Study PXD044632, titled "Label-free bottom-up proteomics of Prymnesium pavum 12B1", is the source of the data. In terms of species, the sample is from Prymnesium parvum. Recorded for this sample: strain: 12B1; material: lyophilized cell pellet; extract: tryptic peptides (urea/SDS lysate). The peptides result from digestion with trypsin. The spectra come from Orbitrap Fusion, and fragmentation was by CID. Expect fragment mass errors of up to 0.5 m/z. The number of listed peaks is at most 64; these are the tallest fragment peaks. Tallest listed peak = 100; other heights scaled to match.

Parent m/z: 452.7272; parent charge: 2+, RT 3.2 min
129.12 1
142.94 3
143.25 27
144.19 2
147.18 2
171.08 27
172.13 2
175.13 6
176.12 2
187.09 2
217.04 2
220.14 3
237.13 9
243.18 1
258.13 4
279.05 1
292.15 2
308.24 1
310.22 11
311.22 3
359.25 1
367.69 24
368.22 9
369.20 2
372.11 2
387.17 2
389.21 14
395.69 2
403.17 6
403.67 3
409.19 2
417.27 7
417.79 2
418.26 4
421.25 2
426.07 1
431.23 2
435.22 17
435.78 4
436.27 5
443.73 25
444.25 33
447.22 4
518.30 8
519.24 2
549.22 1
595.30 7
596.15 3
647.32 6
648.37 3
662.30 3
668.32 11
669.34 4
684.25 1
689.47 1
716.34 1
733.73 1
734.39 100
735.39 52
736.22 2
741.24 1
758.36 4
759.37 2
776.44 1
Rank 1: AVSEAHYK
Confidence: high
Mods: none; Share of listed intensity explained: 64%; Protein match: Glutamine synthetase (AB1Y20_018970, A0AB34JR10); Residues: 199-206; Protein's organism: Prymnesium parvum; Residues whose order the peaks leave open: none
Fragment annotation: 143.25 a2 | 147.18 y1 | 171.08 b2 | 258.13 b3 | 310.22 y2 | 367.69 y6++ | 387.17 b4 | 417.27 y7++ | 443.73 precursor-H2O++ | 447.22 y3 | 518.30 y4 | 519.24 y4 iso1 | 595.30 b6 | 596.15 b6 iso1 | 647.32 y5 | 648.37 y5 iso1 | 734.39 y6 | 735.39 y6 iso1 | 758.36 b7 | 759.37 b7 iso1